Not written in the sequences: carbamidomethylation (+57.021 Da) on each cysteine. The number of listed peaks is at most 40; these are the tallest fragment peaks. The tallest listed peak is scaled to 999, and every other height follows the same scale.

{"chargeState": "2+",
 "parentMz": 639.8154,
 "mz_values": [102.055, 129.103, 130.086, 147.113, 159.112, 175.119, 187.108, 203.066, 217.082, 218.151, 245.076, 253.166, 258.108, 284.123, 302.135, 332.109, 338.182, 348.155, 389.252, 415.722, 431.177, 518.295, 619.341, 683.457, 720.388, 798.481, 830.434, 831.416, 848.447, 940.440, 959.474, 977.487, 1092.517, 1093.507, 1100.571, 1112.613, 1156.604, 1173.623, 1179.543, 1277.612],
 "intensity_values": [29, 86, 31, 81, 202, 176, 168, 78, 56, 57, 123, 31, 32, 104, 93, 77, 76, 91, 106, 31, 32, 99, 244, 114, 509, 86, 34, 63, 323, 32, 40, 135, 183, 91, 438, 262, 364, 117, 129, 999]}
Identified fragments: [(175.119, "y1+"), (389.252, "y3+"), (518.295, "y4+"), (619.341, "y5+"), (720.388, "y6+"), (848.447, "y7+"), (977.487, "y8+"), (1092.517, "y9+"), (1179.543, "y10+"), (187.108, "b2+"), (302.135, "b3+"), (431.177, "b4+"), (830.434, "y7-H2O+"), (831.416, "y7-NH3+"), (415.722, "y7-H2O++"), (959.474, "y8-H2O+"), (284.123, "b3-H2O+"), (159.112, "a2+"), (203.066, "internal SD"), (217.082, "internal DE-CO"), (245.076, "internal DE"), (258.108, "internal EQ"), (332.109, "internal SDE"), (102.055, "E immonium")]
Peptide candidates:
  VSDEQTTETIR, probability 90%
Modified residues: none; Elemental formula: C51H87N15O23; Monoisotopic mass: 1277.6099 Da; Share of listed intensity explained: 51%; Bonds covered: 9 of 10; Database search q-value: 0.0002

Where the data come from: Origin (species): Verticillium dahliae JR2. Sample conditions: strain: JR2; material: mycelium; medium: simulated xylem medium; time: 2 days; extract: GFP pull-down eluate. Proteolytic enzyme: trypsin. Instrument = Q Exactive HF. The software merged each recognised isotope cluster into one peak at charge 1.